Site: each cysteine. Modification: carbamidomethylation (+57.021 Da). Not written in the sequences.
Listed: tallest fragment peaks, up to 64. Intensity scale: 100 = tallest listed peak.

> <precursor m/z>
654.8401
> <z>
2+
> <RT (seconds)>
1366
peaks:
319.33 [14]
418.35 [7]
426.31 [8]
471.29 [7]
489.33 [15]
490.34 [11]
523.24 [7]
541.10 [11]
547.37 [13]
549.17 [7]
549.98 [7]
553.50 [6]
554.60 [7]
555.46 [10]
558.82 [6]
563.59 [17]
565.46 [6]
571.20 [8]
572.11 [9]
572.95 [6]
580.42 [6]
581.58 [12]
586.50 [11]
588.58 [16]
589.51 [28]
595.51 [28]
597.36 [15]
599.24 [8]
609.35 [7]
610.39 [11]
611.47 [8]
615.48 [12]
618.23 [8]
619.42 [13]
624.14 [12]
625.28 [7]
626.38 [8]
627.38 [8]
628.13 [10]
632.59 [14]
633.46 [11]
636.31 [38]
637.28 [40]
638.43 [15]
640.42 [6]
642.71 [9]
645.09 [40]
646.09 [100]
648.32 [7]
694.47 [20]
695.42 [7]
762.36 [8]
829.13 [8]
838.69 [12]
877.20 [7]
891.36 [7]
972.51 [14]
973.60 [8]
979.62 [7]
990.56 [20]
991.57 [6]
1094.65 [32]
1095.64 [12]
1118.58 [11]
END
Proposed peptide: TIDDGIFEVKAT (confidence 0.99)
Mods: none
Molecular formula: C58H93N13O21
Monoisotopic mass: 1307.6609 Da
Cleavages seen: 7 of 11
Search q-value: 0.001
Measured neutral mass: 1307.666 Da
Cleavage: one end was not made by the enzyme
Annotated peaks:
mz,ion
646.09,prec-H2O++
1094.65,y10+
595.51,b11++ or y11-H2O++
694.47,y6+
990.56,b9+
597.36,b6-H2O+
972.51,b9-H2O+
319.33,y3+
547.37,y5+
1095.64,y10+ isotope
615.48,b6+
1118.58,b10+
973.60,b9-H2O+ isotope
762.36,b7+
891.36,b8+
695.42,y6+ isotope
979.62,y9+
418.35,y4+
991.57,b9+ isotope

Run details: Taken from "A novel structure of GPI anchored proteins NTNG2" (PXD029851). Species: Homo sapiens. The study examines which ethanolamine-phosphate on the GPI glycan (on the second or third mannose) bridges the GPI-anchored protein NTNG2. HA-tagged NTNG2 expressed in Expi293F cells was released by PI-PLC, purified, and its C-terminal GPI-linked peptide was characterised by LC-MS/MS. A single run is deposited. Experimental condition: strain: Expi293F; material: purified protein from PI-PLC-released cell supernatant; genotype: transient expression of HA-NTNG2; extract: HA affinity purification, in-gel chymotrypsin digest. The protease used was chymotrypsin. Instrument of acquisition: LTQ Orbitrap Velos. Fragment tolerance: 0.5 m/z.